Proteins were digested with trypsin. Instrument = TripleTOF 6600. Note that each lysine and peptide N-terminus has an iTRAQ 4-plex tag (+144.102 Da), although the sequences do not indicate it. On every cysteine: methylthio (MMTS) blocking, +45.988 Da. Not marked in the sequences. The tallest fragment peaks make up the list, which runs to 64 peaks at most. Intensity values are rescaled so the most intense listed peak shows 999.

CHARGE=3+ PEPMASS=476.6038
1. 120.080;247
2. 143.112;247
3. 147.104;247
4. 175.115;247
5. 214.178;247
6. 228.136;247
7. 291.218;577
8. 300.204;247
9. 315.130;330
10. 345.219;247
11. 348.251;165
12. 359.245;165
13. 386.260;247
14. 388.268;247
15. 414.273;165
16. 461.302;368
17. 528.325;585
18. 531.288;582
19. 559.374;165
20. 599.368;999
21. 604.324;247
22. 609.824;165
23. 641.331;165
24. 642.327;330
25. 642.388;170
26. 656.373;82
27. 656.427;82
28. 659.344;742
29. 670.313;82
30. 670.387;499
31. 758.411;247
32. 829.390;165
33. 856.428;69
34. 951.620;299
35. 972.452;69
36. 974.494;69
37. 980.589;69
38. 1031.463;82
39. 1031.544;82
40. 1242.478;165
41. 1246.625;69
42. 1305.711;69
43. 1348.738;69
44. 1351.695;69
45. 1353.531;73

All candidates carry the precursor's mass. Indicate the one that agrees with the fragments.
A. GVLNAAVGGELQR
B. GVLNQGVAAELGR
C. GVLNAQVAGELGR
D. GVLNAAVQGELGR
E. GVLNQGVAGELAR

D fits best. b and y ions matched in the spectrum: 6 for A, 4 for B, 5 for C, 8 for D and 4 for E.

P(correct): 99%
Peak annotations: 599.368 [b5]; 659.344 [y6]; 528.325 [b4]; 531.288 [y5]; 670.387 [b6]; 642.327 [y6-NH3]; 315.130 [QGE internal]; 175.115 [y1]; 345.219 [y3]; 758.411 [y7]; 414.273 [b3]; 641.331 [y6-H2O]